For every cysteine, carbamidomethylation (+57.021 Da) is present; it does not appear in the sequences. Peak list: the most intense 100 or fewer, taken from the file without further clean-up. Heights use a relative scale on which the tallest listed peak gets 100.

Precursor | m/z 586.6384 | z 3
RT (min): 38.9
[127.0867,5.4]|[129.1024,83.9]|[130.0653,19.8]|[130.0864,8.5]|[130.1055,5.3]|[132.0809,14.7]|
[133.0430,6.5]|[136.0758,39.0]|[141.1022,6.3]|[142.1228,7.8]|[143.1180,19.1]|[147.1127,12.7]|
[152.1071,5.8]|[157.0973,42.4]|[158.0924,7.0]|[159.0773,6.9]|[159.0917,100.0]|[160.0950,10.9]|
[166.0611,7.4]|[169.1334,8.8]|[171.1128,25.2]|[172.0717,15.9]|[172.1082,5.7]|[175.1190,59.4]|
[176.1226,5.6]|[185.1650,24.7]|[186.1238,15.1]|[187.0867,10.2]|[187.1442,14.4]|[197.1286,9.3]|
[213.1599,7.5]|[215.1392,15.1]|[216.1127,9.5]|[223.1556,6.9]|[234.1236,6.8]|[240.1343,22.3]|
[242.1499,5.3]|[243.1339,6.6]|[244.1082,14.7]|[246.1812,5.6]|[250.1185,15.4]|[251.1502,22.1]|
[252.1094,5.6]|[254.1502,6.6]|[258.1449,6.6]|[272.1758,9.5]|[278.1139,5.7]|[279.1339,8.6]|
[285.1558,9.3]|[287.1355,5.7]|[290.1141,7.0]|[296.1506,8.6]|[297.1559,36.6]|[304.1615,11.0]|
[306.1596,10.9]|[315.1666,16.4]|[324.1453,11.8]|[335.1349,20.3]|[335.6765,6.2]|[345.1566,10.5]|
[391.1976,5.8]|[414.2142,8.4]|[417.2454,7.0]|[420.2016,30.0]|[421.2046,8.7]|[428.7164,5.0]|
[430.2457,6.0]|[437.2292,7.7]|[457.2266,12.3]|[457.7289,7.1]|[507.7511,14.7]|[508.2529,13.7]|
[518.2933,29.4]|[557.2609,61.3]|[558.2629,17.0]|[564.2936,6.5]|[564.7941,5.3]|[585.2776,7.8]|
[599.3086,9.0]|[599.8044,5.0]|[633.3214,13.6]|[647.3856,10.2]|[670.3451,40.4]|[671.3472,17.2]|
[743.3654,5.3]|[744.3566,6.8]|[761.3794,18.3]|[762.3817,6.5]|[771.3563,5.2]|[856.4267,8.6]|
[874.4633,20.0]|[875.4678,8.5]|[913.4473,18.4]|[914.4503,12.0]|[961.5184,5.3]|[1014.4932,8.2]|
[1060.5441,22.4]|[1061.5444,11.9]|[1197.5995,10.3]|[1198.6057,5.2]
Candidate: LGNYLHWIQDTIER (near certain, 99%)
Modifications: none
Share of listed intensity explained: 35%
Backbone bonds with an ion: 11 of 13
Order taken from the database: L1-G2, Y4-L5
Fragment annotation:
m/z 136.0758: immonium Y
m/z 143.1180: a2
m/z 158.0924: y1-NH3
m/z 159.0917: immonium W
m/z 160.0950: immonium W 13C
m/z 171.1128: b2
m/z 175.1190: y1
m/z 176.1226: y1 13C
m/z 285.1558: b3
m/z 287.1355: y2-NH3
m/z 304.1615: y2
m/z 335.1349: int(GNY)
m/z 391.1976: int(NYL)
m/z 414.2142: int(YLH)
m/z 417.2454: y3
m/z 437.2292: int(LHW)
m/z 518.2933: y4
m/z 599.3086: y9²⁺
m/z 633.3214: y5
m/z 743.3654: y6-H2O
m/z 744.3566: y6-NH3
m/z 761.3794: y6
m/z 762.3817: y6 13C
m/z 874.4633: y7
m/z 875.4678: y7 13C
m/z 1060.5441: y8
m/z 1061.5444: y8 13C
m/z 1197.5995: y9
m/z 1198.6057: y9 13C

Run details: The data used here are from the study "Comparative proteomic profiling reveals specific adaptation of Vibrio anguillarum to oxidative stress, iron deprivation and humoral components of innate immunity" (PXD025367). Cultures in LB with 2% salt (LBs20) at 25°C harvested at several OD600 values or grown in M9va with salmon serum; pellet and secretome separated, bead homogenization, TCA precipitation, trypsin digestion, nanoLC-MS/MS on Ultimate 3000 with Q Exactive. Recorded for this sample: organism: Vibrio anguillarum. The protein sample was treated with trypsin for digestion. Instrument = Q Exactive; fragmentation = HCD.